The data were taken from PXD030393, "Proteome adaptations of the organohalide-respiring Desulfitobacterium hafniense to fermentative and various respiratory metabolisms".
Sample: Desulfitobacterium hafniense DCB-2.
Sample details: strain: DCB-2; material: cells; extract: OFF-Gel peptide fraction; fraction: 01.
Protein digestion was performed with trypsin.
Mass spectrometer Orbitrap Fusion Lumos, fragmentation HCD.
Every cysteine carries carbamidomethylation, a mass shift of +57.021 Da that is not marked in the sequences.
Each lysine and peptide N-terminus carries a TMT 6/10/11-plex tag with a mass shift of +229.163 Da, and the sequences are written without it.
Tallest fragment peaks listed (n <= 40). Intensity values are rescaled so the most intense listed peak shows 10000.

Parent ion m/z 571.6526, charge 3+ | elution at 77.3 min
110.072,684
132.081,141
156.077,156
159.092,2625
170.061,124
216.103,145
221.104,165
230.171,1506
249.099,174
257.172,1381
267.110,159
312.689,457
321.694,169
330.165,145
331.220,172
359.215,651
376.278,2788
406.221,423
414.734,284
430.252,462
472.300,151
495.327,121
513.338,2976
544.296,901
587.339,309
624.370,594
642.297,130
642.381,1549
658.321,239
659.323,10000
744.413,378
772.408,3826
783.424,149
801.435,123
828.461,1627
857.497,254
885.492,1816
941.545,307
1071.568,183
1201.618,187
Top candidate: EANDIIWEHK [secure]
Error: +3.5 ppm
Bond coverage: 9 of 9
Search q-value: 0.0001
Protein: IMP dehydrogenase (Dhaf_3214, B8G1I1)
Protein positions: 184-193
Fragment matches:
110.072,684 "imm. H"
132.081,141 "n/a"
156.077,156 "n/a"
159.092,2625 "imm. W"
170.061,124 "n/a"
216.103,145 "n/a"
221.104,165 "n/a"
230.171,1506 "intact tag"
249.099,174 "int EH-H2O"
257.172,1381 "y2²⁺"
267.110,159 "int EH"
312.689,457 "y3-H2O²⁺"
321.694,169 "y3²⁺"
330.165,145 "n/a"
331.220,172 "a1"
359.215,651 "b1"
376.278,2788 "y1"
406.221,423 "y4-NH3²⁺"
414.734,284 "y4²⁺"
430.252,462 "b2"
472.300,151 "n/a"
495.327,121 "y2-H2O"
513.338,2976 "y2"
544.296,901 "b3"
587.339,309 "n/a"
624.370,594 "y3-H2O"
642.297,130 "b4-NH3"
642.381,1549 "y3"
658.321,239 "n/a"
659.323,10000 "b4"
744.413,378 "a5"
772.408,3826 "b5"
783.424,149 "n/a"
801.435,123 "n/a"
828.461,1627 "y4"
857.497,254 "a6"
885.492,1816 "b6"
941.545,307 "y5"
1071.568,183 "b7"
1201.618,187 "n/a"